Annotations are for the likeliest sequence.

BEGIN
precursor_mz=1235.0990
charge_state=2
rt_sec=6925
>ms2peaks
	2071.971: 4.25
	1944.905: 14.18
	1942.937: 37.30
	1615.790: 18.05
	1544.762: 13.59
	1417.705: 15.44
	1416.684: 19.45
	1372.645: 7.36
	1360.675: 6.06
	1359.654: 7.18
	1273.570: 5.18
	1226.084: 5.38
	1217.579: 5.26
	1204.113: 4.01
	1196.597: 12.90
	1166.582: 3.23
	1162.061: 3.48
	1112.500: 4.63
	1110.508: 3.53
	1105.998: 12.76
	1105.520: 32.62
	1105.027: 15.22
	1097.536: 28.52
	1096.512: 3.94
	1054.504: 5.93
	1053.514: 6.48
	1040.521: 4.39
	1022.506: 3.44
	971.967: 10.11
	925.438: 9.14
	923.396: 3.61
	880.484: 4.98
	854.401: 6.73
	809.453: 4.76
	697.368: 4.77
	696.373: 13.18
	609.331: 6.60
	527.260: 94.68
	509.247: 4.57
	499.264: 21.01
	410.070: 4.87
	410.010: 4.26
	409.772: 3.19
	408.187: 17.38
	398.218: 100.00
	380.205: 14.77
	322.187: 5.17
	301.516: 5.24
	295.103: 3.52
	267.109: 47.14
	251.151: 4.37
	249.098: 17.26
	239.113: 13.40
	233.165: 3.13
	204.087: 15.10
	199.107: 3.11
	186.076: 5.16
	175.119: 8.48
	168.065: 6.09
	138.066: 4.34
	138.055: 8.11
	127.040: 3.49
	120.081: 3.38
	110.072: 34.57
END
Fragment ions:
175.119: y1+ +R
322.187: y2+ +F
609.331: y5+ +STV
696.373: y6+ +S
809.453: y7+ +L
880.484: y8+ +A
1040.521: y9+ +C[Carbamidomethyl]
1097.536: y10+ +G
1196.597: y11+ +V
1359.654: y12+ +Y
1416.684: y13+ +G
1544.762: y14+ +Q
1615.790: y15+ +A
1942.937: y18+ +PTE
971.967: y18++
2071.971: y19+ +E
1105.027: y20++ +H
398.218: b3+ +FLH
527.260: b4+ +E
854.401: b7+ +PTE
925.438: b8+ +A
1053.514: b9+ +Q
1110.508: b10+ +G
1273.570: b11+ +Y
1372.645: b12+ +V
1022.506: y9-H2O+
1096.512: y20-NH3++
380.205: b3-H2O+
509.247: b4-H2O+
233.165: a2+
499.264: a4+
1226.084: p-H2O++
199.107: int(PT)
239.113: int(HE-CO)
249.098: int(HE-H2O)
251.151: int(LH)
267.109: int(HE)
110.072: Imm-H
120.081: Imm-F
1105.520: y20++ isotope
Match: FLHEPTEAQGYVGC[Carbamidomethyl]ALSSTVFR - almost certain, 99%
Modified residues: carbamidomethylation on C14; Error: +1.6 ppm; Share of listed intensity explained: 80%; Bond coverage: 16 of 21; Measured neutral mass: 2468.183 Da; Order not shown by the fragments: F1-L2, P5-E7, S18-V20

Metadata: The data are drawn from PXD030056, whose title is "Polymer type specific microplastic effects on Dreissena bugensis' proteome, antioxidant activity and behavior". Sample: Dreissena rostriformis bugensis. Digestive gland lysed in urea/thiourea/CHAPS buffer, sonicated, reduced, alkylated and trypsin-digested in solution; nano-LC on PepMap C18 (50 cm) with 170 min gradient; Q Exactive HF-X data-dependent acquisition, top 15. Experimental condition: material: digestive gland. The enzyme used for digestion was trypsin. Data were collected on Q Exactive HF-X.